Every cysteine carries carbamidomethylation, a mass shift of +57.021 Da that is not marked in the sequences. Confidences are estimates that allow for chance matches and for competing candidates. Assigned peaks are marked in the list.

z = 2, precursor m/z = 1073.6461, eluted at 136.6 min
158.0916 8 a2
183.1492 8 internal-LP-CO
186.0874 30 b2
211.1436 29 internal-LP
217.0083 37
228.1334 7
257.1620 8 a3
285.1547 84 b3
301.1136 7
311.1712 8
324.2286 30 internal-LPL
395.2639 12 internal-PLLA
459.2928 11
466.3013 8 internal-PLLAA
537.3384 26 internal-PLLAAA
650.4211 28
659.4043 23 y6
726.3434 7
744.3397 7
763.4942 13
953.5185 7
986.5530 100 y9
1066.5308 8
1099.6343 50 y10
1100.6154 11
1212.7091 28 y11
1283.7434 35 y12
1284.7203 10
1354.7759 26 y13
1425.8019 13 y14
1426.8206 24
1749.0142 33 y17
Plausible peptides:
1) NAVLPLLAAAILPTEGQTLLK (0.90)
Modified residues: none
Chemical formula: C99H172N24O28
Calculated monoisotopic mass: 2145.2773 Da
Precursor mass error: +0.2 ppm
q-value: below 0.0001
Protein match: UDP-N-acetylglucosamine 1-carboxyvinyltransferase 1 (murA1, Q8DT57)
Protein positions: 24-44
Organism: Streptococcus mutans
Observed mass: 2145.278 Da

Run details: Sample from Streptococcus mutans serotype C. Experimental condition: material: cytoplasmic membrane; medium: Terleckyj defined medium; genotype: srtA deletion. The proteins were cleaved with trypsin. Run on Q Exactive HF.